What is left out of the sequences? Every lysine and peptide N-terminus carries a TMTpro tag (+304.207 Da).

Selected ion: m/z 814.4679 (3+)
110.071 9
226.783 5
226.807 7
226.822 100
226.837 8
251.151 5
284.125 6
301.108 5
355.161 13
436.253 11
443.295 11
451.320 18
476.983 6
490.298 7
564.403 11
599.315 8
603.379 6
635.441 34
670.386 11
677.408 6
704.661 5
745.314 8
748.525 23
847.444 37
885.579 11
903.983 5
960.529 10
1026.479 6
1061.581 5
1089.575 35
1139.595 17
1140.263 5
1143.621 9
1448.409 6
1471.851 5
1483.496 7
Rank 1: GQIQ(deam)DIEPEQIHLAIK, 95%
PTMs: deamidation on Q4
Elemental formula: C97[13C]14H183N23[15N]4O33
Theoretical neutral mass: 2440.3823 Da
Share of listed intensity explained: 50%
Backbone bonds with an ion: 10 of 15
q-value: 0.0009
Precursor neutral mass: 2440.382 Da
Order not shown by the fragments: G1-Q2, Q4-D5, P8-I11
Fragment matches: 451.320 [y(1)] | 564.403 [y(2)] | 635.441 [y(3)] | 748.525 [y(4)] | 885.579 [y(5)] | 443.295 [y(5) 2+] | 490.298 [b(2)] | 603.379 [b(3)] | 847.444 [b(5)] | 960.529 [b(6)] | 1089.575 [b(7)] | 903.983 [b(13) 2+] | 1061.581 [a(7)] | 251.151 [int(IH)] | 355.161 [int(PEQ)] | 110.071 [imm(H)]

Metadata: The sample was digested using trypsin. Recorded on Orbitrap Fusion Lumos.